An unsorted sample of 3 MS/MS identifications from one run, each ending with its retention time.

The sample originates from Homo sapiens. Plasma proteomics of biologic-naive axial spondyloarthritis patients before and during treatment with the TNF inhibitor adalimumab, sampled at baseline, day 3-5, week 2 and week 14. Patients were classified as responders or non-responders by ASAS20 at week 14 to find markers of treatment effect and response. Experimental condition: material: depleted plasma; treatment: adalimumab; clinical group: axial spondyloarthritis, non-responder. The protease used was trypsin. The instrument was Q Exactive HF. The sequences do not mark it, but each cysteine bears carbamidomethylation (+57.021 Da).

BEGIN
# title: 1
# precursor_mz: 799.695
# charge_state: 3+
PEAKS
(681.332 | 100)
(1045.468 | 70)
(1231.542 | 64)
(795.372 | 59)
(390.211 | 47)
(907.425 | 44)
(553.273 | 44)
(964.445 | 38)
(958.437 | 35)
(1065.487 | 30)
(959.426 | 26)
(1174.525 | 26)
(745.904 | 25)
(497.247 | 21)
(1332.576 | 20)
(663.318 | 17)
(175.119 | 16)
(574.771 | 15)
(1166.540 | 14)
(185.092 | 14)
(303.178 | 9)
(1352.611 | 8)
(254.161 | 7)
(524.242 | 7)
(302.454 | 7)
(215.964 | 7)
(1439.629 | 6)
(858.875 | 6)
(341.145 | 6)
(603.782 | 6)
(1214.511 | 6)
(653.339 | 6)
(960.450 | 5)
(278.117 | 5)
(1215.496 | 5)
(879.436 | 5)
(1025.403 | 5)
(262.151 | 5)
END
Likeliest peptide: RPGGEPSPEGTTGQ(+0.98)SYNQYSQR (prob. 98%)
Peaks accounted for: {"175.12": "y1", "303.18": "y2", "390.21": "y3", "553.27": "y4", "795.37": "y6", "958.44": "y7", "1045.47": "y8", "1174.53": "y9", "1231.54": "y10", "1332.58": "y11", "254.16": "b2", "497.25": "b5", "681.33": "b7", "907.43": "b9", "964.45": "b10", "1065.49": "b11", "1166.54": "b12", "1352.61": "b14", "1439.63": "b15", "858.88": "b17^2", "1214.51": "y10-17", "663.32": "b7-18", "524.24": "b11-18^2", "574.77": "b12-18^2", "653.34": "a7", "879.44": "a9", "185.09": "internal PS", "341.15": "internal PGGE"}
Eluted at 26.6 min

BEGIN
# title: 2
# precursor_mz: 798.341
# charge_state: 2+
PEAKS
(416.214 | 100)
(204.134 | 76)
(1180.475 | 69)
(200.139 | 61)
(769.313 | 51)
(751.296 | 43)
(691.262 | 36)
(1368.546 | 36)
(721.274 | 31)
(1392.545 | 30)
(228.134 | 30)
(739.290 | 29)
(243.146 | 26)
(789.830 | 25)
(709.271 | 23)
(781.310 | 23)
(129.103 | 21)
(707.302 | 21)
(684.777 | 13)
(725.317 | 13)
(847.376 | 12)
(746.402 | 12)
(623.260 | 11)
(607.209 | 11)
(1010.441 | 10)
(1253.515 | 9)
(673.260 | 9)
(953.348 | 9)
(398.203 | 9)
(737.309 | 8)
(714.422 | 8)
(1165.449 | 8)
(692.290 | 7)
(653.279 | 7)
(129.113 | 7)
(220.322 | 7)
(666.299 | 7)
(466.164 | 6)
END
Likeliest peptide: NLDENYCRN(+0.98)PDGK (prob. 99%)
Peaks accounted for: {"204.13": "y2", "416.21": "y4", "847.38": "y7", "1010.44": "y8", "1253.52": "y10", "1368.55": "y11", "684.78": "y11^2", "228.13": "b2", "1180.48": "b9", "1392.55": "b11", "129.10": "y1-18", "398.20": "y4-18", "200.14": "a2", "789.83": "prec-17^2", "129.11": "immonium R"}
Eluted at 21.1 min

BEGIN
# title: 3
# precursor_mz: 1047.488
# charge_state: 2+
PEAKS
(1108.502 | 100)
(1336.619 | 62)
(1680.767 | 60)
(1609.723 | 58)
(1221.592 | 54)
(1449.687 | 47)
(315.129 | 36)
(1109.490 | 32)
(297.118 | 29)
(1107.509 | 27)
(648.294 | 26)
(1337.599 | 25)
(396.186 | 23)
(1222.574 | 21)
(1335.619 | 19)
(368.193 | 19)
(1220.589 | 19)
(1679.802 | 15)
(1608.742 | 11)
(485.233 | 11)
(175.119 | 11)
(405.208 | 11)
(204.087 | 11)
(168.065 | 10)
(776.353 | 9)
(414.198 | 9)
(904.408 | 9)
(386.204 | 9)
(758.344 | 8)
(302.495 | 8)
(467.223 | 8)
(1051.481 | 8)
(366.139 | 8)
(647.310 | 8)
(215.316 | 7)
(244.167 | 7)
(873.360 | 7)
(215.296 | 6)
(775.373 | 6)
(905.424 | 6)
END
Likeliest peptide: EANVACLDLGFQQGADTQ(+0.98)R (prob. 95%)
Peaks accounted for: {"175.12": "y1", "405.21": "y3", "648.29": "y6", "776.35": "y7", "904.41": "y8", "1051.48": "y9", "1108.50": "y10", "1221.59": "y11", "1336.62": "y12", "1449.69": "y13", "1609.72": "y14", "1680.77": "y15", "315.13": "b3", "414.20": "b4", "485.23": "b5", "758.34": "b7", "297.12": "b3-18", "396.19": "b4-18", "467.22": "b5-18", "386.20": "a4"}
Eluted at 67.9 min